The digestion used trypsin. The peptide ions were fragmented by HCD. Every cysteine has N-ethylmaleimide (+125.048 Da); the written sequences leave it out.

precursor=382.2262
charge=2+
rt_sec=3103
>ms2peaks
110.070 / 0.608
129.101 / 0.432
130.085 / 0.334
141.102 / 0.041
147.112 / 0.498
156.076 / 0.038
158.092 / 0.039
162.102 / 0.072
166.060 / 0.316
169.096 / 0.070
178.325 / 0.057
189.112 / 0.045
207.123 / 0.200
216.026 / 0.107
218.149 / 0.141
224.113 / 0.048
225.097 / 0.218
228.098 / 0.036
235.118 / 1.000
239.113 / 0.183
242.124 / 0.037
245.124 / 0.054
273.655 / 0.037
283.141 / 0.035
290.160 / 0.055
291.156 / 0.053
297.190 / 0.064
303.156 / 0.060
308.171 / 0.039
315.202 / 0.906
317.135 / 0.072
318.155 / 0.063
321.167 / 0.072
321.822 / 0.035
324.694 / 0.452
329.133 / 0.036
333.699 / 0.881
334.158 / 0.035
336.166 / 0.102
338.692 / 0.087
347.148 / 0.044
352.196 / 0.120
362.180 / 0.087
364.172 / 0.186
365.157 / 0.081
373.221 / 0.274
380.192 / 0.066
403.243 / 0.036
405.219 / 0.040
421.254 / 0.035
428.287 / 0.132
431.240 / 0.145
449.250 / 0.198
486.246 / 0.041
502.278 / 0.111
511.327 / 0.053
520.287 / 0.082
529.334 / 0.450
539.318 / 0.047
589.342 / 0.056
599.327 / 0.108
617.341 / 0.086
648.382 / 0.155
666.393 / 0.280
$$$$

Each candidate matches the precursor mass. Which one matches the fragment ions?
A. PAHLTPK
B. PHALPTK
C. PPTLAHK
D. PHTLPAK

Which one? D, PHTLPAK. Per candidate, the matched b and y ions number 6 for A, 6 for B, 4 for C and 12 for D.

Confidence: high
Peak labels:
235.118 → b2+
315.202 → y3+
333.699 → y6++
110.070 → Imm-H
147.112 → y1+
324.694 → y6-H2O++
529.334 → y5+
129.101 → y1-H2O+
130.085 → y1-NH3+
666.393 → y6+
373.221 → precursor-H2O++
207.123 → a2+
449.250 → b4+
239.113 → internal-HT
648.382 → y6-H2O+
431.240 → b4-H2O+
218.149 → y2+
428.287 → y4+
352.196 → internal-HTL
599.327 → b6-H2O+
336.166 → b3+
617.341 → b6+
169.096 → internal-PA
297.190 → y3-H2O+
318.155 → b3-H2O+
589.342 → a6+
511.327 → y5-H2O+
141.102 → internal-PA-CO
308.171 → a3+
273.655 → b5++
421.254 → a4+